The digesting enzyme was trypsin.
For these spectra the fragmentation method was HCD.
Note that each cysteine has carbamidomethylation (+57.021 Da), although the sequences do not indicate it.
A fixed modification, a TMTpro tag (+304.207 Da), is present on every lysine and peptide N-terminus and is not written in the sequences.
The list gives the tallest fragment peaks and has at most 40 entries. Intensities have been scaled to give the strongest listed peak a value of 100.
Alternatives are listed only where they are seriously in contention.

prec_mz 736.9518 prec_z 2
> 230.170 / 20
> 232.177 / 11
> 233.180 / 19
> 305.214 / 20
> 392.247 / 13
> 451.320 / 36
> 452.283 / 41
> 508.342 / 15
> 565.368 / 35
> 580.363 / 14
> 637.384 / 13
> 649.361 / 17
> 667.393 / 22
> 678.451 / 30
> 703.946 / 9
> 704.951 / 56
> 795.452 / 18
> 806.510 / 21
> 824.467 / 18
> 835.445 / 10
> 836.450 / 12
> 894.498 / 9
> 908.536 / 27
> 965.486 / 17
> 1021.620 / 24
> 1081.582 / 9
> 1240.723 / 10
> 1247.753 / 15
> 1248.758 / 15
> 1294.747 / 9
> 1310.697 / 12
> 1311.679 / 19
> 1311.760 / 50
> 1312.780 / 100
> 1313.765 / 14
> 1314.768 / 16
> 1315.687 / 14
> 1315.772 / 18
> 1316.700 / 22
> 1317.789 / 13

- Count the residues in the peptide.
  It has 7 residues.

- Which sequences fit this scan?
  1. FIIQSEK, 99%

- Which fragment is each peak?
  {"tag ion": 305.214, "y1": 451.320, "b1": 452.283, "b2": 565.368, "y2": 580.363, "y3": 667.393, "b3": 678.451, "y4": 795.452, "b4": 806.510, "y5": 908.536, "y6": 1021.620}